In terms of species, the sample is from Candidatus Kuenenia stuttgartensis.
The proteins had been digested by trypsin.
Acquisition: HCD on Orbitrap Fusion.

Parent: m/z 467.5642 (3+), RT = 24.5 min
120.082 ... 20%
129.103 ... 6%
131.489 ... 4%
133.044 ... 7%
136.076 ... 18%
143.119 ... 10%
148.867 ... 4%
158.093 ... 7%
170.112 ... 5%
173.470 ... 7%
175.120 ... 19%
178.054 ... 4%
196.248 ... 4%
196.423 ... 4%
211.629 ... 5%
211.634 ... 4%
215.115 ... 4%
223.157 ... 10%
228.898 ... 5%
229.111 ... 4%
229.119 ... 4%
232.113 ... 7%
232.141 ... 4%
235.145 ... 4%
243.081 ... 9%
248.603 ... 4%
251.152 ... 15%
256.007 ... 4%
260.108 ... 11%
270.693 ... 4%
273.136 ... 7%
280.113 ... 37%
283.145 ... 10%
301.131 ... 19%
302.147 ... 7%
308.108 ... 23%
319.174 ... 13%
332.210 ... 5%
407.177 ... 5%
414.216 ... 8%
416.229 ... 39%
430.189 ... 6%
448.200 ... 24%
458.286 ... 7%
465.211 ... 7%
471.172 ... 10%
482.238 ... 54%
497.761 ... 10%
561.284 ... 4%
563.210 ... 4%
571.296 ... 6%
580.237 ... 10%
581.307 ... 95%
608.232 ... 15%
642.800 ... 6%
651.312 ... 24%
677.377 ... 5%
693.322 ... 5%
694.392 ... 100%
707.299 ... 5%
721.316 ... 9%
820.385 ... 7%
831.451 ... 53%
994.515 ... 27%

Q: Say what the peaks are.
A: 120.082 is F immonium; 133.044 is C(cam) immonium; 136.076 is Y immonium; 158.093 is y1-NH3; 175.120 is y1; 215.115 is y2-NH3; 223.157 is int. HL-CO; 232.113 is a2; 232.141 is y2; 251.152 is int. HL; 260.108 is b2; 273.136 is int. YH-CO; 280.113 is int. C[+57.0215]F-CO; 301.131 is int. YH; 302.147 is y3-NH3; 308.108 is int. C[+57.0215]F; 319.174 is y3; 407.177 is b3; 414.216 is int. YHL; 416.229 is y7 2+; 448.200 is int. FYH; 465.211 is y4-NH3; 471.172 is int. C[+57.0215]FY; 482.238 is y4; 497.761 is y8 2+; 561.284 is int. FYHL; 571.296 is y9 2+; 581.307 is y5; 608.232 is int. C[+57.0215]FYH; 642.800 is y10-NH3 2+; 651.312 is y10 2+; 694.392 is y6; 707.299 is b5; 820.385 is b6; 831.451 is y7; 994.515 is y8

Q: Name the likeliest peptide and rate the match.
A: VC[+57.0215]FYHLVYSGR (confidence 99%)

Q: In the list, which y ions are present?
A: y1, y2, y3, y4, y5, y6, y7, y8, y9 and y10.

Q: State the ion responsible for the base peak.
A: It is y6 at m/z 694.392: the last 6 residues (LVYSGR), charge 1+.